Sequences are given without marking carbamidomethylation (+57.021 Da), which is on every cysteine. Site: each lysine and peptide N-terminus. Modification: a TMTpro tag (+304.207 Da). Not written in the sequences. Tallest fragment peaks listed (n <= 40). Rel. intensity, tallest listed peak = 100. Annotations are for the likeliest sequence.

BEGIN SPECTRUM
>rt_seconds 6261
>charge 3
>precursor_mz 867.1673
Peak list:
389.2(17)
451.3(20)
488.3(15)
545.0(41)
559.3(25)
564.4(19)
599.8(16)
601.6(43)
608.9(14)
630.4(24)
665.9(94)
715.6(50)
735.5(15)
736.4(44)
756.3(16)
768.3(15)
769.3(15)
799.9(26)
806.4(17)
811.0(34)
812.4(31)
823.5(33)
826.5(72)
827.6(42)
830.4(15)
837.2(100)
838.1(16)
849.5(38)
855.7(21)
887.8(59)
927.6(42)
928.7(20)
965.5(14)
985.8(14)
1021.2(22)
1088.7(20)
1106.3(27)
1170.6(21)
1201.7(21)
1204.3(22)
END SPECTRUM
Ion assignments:
389.2	y3
488.3	b6++
559.3	y5
630.4	y6
665.9	b9++
715.6	b10++
756.3	y14++
826.5	y8
827.6	y8 M+1
837.2	b12++
887.8	b13++
927.6	y9
928.7	y9 M+1
985.8	b15++
1021.2	b16++
1088.7	b7
1106.3	b18++
1170.6	y11
1201.7	b8
1204.3	b20-H2O++
Best match: LVSEELLLEVNETPVAGLTIR
Match confidence: 90%
Modified residues: only the fixed ones
Elemental formula: C110[13C]7H200N26[15N]2O37
Calculated monoisotopic mass: 2598.4805 Da
Error: -0.2 ppm
Explained intensity: 60%
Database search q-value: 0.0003
From protein: Membrane-associated guanylate kinase, WW and PDZ domain-containing protein 2 (MAGI2, Q86UL8)

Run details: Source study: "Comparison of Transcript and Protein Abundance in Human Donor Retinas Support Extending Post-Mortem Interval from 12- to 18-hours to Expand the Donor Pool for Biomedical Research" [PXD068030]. Sample source (organism): Homo sapiens. Recorded for this sample: material: retina (macular punch inferior to fovea); mixed in multiplex: post-mortem interval 12 h and 18 h, 7 donors; fraction: high pH fraction 26% acetonitrile. Digest: trypsin. Acquisition details: instrument Orbitrap Eclipse, fragmentation CID. Expect fragment mass errors of up to 0.5 m/z.